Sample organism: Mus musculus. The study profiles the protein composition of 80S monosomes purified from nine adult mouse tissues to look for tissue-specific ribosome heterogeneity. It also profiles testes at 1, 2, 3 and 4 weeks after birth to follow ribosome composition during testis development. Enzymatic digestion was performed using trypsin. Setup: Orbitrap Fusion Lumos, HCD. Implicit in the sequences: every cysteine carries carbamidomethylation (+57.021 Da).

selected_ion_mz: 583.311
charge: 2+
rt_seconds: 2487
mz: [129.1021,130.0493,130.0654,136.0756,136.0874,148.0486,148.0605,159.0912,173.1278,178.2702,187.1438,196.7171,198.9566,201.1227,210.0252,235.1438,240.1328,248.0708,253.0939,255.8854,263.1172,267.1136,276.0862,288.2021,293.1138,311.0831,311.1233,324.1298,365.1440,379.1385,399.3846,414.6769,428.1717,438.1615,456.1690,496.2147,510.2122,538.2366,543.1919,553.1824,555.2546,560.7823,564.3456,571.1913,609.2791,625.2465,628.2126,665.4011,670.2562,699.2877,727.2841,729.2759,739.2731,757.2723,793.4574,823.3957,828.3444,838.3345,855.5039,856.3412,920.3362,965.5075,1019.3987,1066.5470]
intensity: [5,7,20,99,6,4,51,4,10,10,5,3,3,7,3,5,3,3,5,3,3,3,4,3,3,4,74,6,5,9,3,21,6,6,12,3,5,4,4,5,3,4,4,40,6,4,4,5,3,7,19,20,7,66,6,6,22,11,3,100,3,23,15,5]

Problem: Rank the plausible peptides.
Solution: VTGDQTYLLR
How sure: very strong, 99%

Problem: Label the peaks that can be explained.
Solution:
imm(Y): 136.0756
y(8): 965.5075
a(2): 173.1278
b(2): 201.1227
y(6): 793.4574
y(9): 1066.5470
y(5): 665.4011
y(4): 564.3456
y(2): 288.2021
b(3)-H2O: 240.1328
Likely interfering peptide: SCAHDWVYE/2 at m/z 583.73, with y(1) 148.0605, b(2) 248.0708, y(2) 311.1233, b(5) 571.1913, b(6) 757.2723, b(7) 856.3412, b(8) 1019.3987